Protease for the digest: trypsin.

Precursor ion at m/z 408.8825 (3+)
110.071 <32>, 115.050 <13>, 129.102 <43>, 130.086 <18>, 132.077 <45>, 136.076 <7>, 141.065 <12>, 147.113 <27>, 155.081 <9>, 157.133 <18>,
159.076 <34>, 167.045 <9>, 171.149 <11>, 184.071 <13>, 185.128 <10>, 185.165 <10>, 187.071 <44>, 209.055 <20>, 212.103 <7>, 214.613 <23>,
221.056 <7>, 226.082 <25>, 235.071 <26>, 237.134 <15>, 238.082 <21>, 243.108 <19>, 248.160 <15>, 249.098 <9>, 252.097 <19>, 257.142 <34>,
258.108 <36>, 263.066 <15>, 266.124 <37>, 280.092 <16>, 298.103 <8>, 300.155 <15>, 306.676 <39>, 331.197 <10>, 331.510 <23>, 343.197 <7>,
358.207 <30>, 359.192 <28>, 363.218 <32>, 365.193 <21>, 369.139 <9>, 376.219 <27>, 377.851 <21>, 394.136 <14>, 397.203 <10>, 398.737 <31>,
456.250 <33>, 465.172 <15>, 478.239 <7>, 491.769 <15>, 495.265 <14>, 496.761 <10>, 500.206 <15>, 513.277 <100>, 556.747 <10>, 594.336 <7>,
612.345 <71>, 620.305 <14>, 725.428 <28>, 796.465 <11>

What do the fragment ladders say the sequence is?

The precursor ion at m/z 408.8825 carries charge 3+, so its neutral mass is 1223.626 Da.

y series | from C-terminus | start H2O + H+ (19.018):
y1 147.113: +128.095 = K
y2 248.160: +101.047 = T
y3 376.219: +128.059 = Q
y4 513.277: +137.058 = H
y5 612.345: +99.068 = V
y6 725.428: +113.083 = L/I
y7 796.465: +71.037 = A
What is left from the last y ion to MH+: 428.17 = an unresolved gap

The b-ion series, read from the N-terminus, with a start of 1.007 (one proton):
b2 243.108: +242.101 = a gap (could be N + Q, in either order)
b? 500.206: +257.098 = a gap (could be A + W, or C(+57.02) + P, or E + Q, in either order)

Between the cleavages of b 243.108 and y 796.465, by the precursor mass: 186.07 = a gap (could be W, or A + D, or E + G, in either order)

Partial sequence: {242.101}{186.07}ALVHQTK. L is written for L/I.

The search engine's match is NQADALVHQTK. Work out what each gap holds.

242.101 = NQ (calculated 242.102)
186.07 = AD (calculated 186.064)
Its calculated mass is 1223.626 Da, and the precursor gives 1223.626.

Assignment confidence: secure
Interpreted peaks: 147.113 [y1] | 248.160 [y2] | 376.219 [y3] | 513.277 [y4] | 257.142 [y4(2+)] | 612.345 [y5] | 306.676 [y5(2+)] | 725.428 [y6] | 363.218 [y6(2+)] | 796.465 [y7] | 398.737 [y7(2+)] | 456.250 [y8(2+)] | 491.769 [y9(2+)] | 243.108 [b2] | 500.206 [b5] | 129.102 [y1-H2O] | 130.086 [y1-NH3] | 358.207 [y3-H2O] | 359.192 [y3-NH3] | 495.265 [y4-H2O] | 594.336 [y5-H2O] | 226.082 [b2-NH3] | 157.133 [internal AL-CO] | 159.076 [internal AD-CO] | 185.128 [internal AL] | 187.071 [internal AD] | 237.134 [internal VH] | 258.108 [internal ADA] | 266.124 [internal HQ] | 300.155 [internal DAL] | 365.193 [internal VHQ] | 110.071 [immonium H]